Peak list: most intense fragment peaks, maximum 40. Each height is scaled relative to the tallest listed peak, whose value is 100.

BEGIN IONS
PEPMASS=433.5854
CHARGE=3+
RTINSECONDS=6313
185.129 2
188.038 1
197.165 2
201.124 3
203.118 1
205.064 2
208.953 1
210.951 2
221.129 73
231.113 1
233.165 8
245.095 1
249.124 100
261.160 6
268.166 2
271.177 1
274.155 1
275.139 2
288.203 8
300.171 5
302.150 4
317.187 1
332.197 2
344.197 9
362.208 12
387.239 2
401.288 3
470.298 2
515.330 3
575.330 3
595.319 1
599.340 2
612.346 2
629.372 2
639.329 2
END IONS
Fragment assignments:
y2 288.203
y3 401.288
y4 515.330
y5 629.372
b4 470.298
b5 599.340
b5 2+ 300.171
y2-NH3 271.177
y5-NH3 612.346
Potential peptides: {"KILDEANNIIR": "strong, 90%"}
Elemental formula: C56H99N17O18
Monoisotopic mass: 1297.7354 Da
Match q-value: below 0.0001
Protein's organism: Chlorobaculum tepidum
Observed mass: 1297.734 Da

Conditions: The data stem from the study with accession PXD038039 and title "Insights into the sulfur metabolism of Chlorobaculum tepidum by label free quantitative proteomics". The material is from Chlorobaculum tepidum TLS. The sample: material: whole cell lysate; time: 40 hours post incubation. Protein cleavage by trypsin. Fragmentation used: HCD.